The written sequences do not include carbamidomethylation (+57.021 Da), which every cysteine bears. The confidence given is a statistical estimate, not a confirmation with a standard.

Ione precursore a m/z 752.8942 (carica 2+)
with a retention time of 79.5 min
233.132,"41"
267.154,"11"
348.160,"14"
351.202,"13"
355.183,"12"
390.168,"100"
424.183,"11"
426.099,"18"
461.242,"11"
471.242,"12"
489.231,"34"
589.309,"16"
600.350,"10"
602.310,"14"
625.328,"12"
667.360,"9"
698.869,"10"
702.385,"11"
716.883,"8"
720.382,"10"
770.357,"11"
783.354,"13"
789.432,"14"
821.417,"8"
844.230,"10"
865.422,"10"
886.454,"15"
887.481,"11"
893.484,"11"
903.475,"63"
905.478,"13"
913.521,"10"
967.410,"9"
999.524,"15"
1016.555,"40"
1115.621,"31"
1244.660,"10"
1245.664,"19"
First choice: [+42.0106]-AFEVLNSLEVWR
Confidence: strong, 85%
Also possible: something unlisted - very weak, 15%
Elemental formula: C70H105N17O20 | Monoisotopic mass: 1503.7722 Da | Error: +1.1 ppm | Explained intensity: 60% | Bonds covered: 7 of 11 | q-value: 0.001 | Precursor neutral mass: 1503.774 Da | Residues whose order the peaks leave open: A1-F2, E9-R12
Peaks accounted for: y4 589.309; y5 +L 702.385; y6 +S 789.432; y7 +N 903.475; y8 +L 1016.555; y9 +V 1115.621; y10 +E 1244.660; b3 +[+42.0106]-AFE 390.168; b4 +V 489.231; b5 +L 602.310; y7-NH3 886.454; y8-NH3 999.524; a2 233.132; a4 461.242

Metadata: Sample: Arabidopsis thaliana. Conditions of this sample: extract: IgG bead affinity purification, in-gel tryptic digest. Cleavage enzyme: trypsin. Spectra from maXis.